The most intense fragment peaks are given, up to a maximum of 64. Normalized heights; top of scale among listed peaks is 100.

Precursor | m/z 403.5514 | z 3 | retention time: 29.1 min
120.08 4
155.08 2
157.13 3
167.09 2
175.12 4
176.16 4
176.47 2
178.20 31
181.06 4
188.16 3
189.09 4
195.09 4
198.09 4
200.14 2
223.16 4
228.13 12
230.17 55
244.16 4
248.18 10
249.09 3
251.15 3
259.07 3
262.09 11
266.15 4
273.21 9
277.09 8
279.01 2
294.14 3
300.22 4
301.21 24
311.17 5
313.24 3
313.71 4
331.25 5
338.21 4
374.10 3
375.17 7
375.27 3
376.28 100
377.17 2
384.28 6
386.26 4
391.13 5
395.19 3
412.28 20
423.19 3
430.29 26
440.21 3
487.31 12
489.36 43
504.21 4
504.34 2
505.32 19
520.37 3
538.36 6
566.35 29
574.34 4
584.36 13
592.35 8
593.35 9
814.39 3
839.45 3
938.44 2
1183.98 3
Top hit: LNM(ox)ELSEK(tmt)
Estimated confidence: firm
Mods: oxidation on M3 and a TMT 6/10/11-plex tag on K8 | Molecular formula: C48[13C]4H90N11[15N]O18S | Theoretical neutral mass: 1207.6321 Da | Cleavages seen: 6 of 7 | Protein match: Endoplasmic reticulum resident protein 29 (Erp29, P57759) | Species: Mus musculus | Residues the ladder does not order: L1-N2
Matched peaks:
ion	m/z
a2	200.14
b2	228.13
intact tag	230.17
y2-H2O^2+	244.16
b3-CH4SO	311.17
b3	375.17
y1	376.28
int. NM(ox)E	391.13
b4-CH4SO	440.21
y2-H2O	487.31
b4	504.21
y2	505.32
y3-H2O	574.34
y3	592.35

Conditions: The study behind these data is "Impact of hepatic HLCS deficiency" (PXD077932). Derived from Mus musculus. Recorded for this sample: run type: fraction series; material: liver; genotype: Hlcs floxed; time: 24 h fasted; tmt mix: eGFP-injected control and iCre-injected Hlcs liver knockout; fraction: 6. Proteins were cut into peptides with trypsin. The mass spectrometer used was Orbitrap Fusion Lumos, with HCD as the fragmentation method.